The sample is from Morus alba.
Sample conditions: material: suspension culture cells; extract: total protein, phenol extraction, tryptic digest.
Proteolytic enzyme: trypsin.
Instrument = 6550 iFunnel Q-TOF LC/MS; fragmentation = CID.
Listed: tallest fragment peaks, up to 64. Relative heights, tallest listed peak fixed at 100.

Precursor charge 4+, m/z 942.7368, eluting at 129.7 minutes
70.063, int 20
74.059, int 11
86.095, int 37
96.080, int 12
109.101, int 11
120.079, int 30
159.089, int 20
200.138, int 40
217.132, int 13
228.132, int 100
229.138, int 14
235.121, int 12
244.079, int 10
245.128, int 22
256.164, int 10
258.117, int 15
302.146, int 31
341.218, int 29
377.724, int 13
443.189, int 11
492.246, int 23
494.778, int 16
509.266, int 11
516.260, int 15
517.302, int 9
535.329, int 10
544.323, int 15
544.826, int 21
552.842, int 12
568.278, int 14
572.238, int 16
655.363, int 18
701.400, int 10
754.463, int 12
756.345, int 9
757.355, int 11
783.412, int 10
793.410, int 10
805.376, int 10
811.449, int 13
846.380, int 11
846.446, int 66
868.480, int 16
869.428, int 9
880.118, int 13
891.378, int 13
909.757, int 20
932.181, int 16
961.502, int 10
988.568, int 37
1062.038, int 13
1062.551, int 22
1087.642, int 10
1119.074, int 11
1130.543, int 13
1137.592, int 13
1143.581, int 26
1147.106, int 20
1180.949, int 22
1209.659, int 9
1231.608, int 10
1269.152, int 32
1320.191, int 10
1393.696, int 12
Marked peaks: [(70.063, "imm. P"), (74.059, "imm. T"), (86.095, "imm. L/I"), (120.079, "imm. F"), (159.089, "imm. W"), (200.138, "a2"), (217.132, "int(PF-CO)"), (228.132, "b2"), (229.138, "b2 isotope"), (235.121, "int(PH)"), (245.128, "int(PF)"), (256.164, "int(AAI)"), (341.218, "b3"), (494.778, "y10 2+"), (544.323, "y11 2+"), (572.238, "int(PCLEE)"), (754.463, "y8"), (783.412, "b7"), (846.446, "y23 3+"), (880.118, "y24 3+"), (988.568, "y10"), (1062.038, "y19 2+"), (1087.642, "y11"), (1130.543, "b10"), (1147.106, "y21 2+"), (1180.949, "y32 3+"), (1231.608, "b11"), (1269.152, "y23 2+")]
Shortlist:
1) NILPCLEEAFTPFGISDWNSLFWVPHPGGAAILR, 0.90
Mass error: +5.6 ppm | Matched intensity: 57% | Cleavages seen: 10 of 33